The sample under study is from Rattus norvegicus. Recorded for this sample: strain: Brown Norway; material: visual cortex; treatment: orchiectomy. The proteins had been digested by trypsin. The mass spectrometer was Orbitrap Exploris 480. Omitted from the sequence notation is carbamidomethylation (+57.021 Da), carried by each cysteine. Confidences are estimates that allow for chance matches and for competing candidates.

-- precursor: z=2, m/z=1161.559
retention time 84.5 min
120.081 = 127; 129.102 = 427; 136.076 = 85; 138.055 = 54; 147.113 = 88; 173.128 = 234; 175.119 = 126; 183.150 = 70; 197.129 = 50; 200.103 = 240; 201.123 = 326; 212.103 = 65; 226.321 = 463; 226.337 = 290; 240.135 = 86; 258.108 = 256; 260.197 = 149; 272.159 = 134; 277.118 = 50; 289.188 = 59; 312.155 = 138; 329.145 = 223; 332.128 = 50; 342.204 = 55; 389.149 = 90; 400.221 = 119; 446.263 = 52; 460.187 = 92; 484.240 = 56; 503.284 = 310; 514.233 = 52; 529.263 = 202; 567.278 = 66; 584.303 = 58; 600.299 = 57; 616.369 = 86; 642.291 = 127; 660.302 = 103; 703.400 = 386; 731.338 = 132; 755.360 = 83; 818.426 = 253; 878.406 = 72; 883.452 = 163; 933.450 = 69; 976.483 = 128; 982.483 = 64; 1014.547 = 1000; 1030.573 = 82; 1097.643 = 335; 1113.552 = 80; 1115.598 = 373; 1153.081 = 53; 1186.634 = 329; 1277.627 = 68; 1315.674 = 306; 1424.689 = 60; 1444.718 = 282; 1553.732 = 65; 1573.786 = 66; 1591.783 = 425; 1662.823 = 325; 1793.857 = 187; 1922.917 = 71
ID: SLAQEMAFEEATPVDSLGGEKI
Chance of being right: 0.99
Calculated monoisotopic mass: 2321.1097 Da
Bonds covered: 17 of 21
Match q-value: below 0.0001
Residues the ladder does not order: S1-L2, P13-V14, G19-E20, K21-I22
Labelled peaks: {"y10+": 1014.547, "y15+": 1591.783, "y7+": 703.400, "y11+": 1115.598, "y12+": 1186.634, "b2+": 201.123, "y16+": 1662.823, "y5+": 503.284, "y13+": 1315.674, "y14+": 1444.718, "QE internal": 258.108, "y8+": 818.426, "AQ internal": 200.103, "a2+": 173.128, "AQE internal": 329.145, "b5+": 529.263, "y17+": 1793.857, "y2+": 260.197, "PVD internal": 312.155, "b3+": 272.159, "b7+": 731.338, "imm. F": 120.081, "b6-H2O+": 642.291, "b4+": 400.221, "b6+": 660.302, "AQEM internal": 460.187, "QEM internal": 389.149, "y6+": 616.369, "b8+": 878.406, "y18+": 1922.917, "y15-H2O+": 1573.786, "y4+": 446.263, "PV internal": 197.129, "EMA internal": 332.128, "FE internal": 277.118}